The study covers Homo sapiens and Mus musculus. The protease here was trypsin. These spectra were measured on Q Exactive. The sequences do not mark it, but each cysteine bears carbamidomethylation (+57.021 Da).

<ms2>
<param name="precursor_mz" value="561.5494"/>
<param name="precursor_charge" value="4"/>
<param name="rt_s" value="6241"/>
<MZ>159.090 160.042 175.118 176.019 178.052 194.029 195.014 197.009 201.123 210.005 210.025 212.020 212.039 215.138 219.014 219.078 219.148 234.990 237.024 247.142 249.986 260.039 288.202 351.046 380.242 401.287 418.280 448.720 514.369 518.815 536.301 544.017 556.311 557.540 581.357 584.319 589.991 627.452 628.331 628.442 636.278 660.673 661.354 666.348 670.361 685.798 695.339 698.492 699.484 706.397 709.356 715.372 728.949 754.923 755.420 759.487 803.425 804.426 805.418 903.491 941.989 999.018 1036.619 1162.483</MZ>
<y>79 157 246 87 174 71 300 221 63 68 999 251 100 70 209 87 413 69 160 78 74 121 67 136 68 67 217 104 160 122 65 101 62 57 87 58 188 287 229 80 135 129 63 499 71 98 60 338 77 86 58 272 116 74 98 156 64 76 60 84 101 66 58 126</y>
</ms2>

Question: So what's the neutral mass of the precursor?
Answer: 2242.168 Da, which is the difference m/z − 1.00728 multiplied by 4.

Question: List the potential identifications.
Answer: VFNDTCRSGGLGGSHALLLLR
Probability correct: 99%

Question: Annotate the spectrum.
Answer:
y1 +R	175.118
y2 +L	288.202
y3 +L	401.287
y4 +L	514.369
y5 +L	627.452
y6 +A	698.492
y7++ +H	418.280
y10 +GGS	1036.619
y10++	518.815
y16+++	556.311
y17+++ +T	589.991
y18++ +D	941.989
y18+++	628.331
y19++ +N	999.018
y19+++	666.348
y20+++ +F	715.372
b2 +VF	247.142
a2	219.148

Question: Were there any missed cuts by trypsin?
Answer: 1 missed, following R7.